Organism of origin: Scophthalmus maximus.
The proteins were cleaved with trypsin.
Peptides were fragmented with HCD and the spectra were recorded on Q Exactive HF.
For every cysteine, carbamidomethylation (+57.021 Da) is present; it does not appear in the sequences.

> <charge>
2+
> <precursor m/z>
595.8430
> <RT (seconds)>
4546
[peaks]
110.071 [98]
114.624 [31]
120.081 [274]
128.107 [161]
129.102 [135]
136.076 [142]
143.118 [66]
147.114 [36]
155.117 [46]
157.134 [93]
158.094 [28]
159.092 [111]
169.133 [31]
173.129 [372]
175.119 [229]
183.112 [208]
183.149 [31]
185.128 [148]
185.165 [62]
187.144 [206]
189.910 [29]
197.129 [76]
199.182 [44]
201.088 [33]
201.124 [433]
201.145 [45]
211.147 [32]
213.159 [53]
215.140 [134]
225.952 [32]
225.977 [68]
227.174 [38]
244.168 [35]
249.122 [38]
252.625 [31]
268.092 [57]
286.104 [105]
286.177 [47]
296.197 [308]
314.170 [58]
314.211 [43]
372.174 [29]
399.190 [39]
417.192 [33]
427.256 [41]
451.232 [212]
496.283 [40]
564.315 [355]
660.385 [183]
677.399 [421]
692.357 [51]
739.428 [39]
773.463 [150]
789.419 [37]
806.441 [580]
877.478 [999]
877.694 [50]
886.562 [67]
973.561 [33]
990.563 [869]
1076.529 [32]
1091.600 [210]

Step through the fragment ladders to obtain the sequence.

The precursor is at m/z 595.8430, its charge is 2+, and its neutral mass is 1189.671 Da.

y series from the C-terminal end, starting value H2O + H+ (19.018):
y1 175.119: +156.101 = R
y3 451.232: +276.113 = tentatively E + F, order unknown
y4 564.315: +113.083 = L/I
y5 677.399: +113.084 = L/I
y6 806.441: +129.042 = E
y7 877.478: +71.037 = A
y8 990.563: +113.085 = L/I
MH+ exceeds the last y ion by 200.12, corresponding to tentatively L/I + S, or T + V, order unknown

b ladder as read from the N-terminus, with a proton (1.007) as the base:
b2 201.124: +200.117 = tentatively L/I + S, or T + V, order unknown
b3 314.211: +113.087 = L/I

Result: [200.117]LAELL[276.113]R, incomplete where a mass is shown. Mass does not tell L from I, so L stands for either.

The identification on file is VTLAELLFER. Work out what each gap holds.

200.117: VT, 200.116 by calculation
276.113: FE, 276.111 by calculation
The peptide's calculated mass is 1189.671 Da.

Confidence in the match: 0.99
Fragment ions: 877.48 -> y7 | 990.56 -> y8 | 806.44 -> y6 | 201.12 -> b2 | 677.40 -> y5 | 173.13 -> a2 | 564.32 -> y4 | 296.20 -> b3-18 | 120.08 -> F immonium | 175.12 -> y1 | 451.23 -> y3 | 183.11 -> b2-18 | 187.14 -> internal TL-28 | 185.13 -> internal LA | 215.14 -> internal TL | 157.13 -> internal LA-28 | 197.13 -> internal TL-18 | 314.17 -> internal LAE | 286.18 -> internal TLA | 199.18 -> internal LL-28 | 314.21 -> b3 | 427.26 -> internal LAEL | 227.17 -> internal LL | 789.42 -> y6-17 | 201.09 -> internal AE | 158.09 -> y1-17